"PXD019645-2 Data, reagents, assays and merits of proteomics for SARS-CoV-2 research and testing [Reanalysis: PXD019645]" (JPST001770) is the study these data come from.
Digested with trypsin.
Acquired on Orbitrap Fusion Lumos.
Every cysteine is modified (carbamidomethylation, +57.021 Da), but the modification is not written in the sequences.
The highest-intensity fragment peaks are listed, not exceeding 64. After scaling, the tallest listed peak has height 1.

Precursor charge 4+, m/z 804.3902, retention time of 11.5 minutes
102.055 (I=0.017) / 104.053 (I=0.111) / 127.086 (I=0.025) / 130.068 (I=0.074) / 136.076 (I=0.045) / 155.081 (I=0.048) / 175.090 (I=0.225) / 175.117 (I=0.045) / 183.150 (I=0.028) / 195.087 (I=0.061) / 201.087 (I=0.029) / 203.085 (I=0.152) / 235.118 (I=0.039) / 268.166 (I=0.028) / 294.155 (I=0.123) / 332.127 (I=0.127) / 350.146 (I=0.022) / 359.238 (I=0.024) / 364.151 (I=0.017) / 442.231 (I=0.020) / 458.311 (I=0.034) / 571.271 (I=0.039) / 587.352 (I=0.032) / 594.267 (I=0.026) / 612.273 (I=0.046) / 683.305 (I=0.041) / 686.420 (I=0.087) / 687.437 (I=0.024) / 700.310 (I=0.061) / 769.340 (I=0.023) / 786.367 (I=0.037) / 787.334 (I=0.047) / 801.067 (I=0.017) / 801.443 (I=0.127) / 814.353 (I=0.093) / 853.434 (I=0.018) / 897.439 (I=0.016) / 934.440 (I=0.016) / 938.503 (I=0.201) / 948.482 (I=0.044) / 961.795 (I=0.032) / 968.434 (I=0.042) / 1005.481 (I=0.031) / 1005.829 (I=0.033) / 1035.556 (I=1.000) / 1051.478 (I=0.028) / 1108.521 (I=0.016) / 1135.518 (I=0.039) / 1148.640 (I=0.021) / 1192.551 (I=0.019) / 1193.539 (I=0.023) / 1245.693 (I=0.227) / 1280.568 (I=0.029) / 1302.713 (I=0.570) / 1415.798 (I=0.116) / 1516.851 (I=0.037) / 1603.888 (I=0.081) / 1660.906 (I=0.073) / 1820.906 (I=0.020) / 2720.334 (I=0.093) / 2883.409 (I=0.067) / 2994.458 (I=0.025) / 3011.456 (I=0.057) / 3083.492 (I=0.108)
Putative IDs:
* MAEYYRPGPAGSGGCGSTIGPLPHDVEVAIR [0.99]
Molecular formula: C139H216N40O44S2; Calculated monoisotopic mass: 3213.5336 Da; Backbone bonds with an ion: 23 of 30; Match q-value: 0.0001
Fragment annotation:
y9 1035.556
y12 1302.713
y11 1245.693
a2 175.090
y8 938.503
b2 203.085
b3 332.127
y7 801.443
y13 1415.798
imm M 104.053
y30 3083.492
y27 2720.334
b6 814.353
y6 686.420
y15 1603.888
y16 1660.906
y28 2883.409
internal PG 155.081
internal EYYR 612.273
y1 175.117
imm Y 136.076
b8 968.434
internal PH 235.118
y14 1516.851
y4 458.311
y5 587.352
internal AE 201.087
b12 1280.568
internal IGP 268.166
y29-H2O 2994.458
internal PG-CO 127.086
y3 359.238
b11 1193.539
internal PHD 350.146
y10 1148.640
y25³⁺ 801.067
internal AEY 364.151
imm E 102.055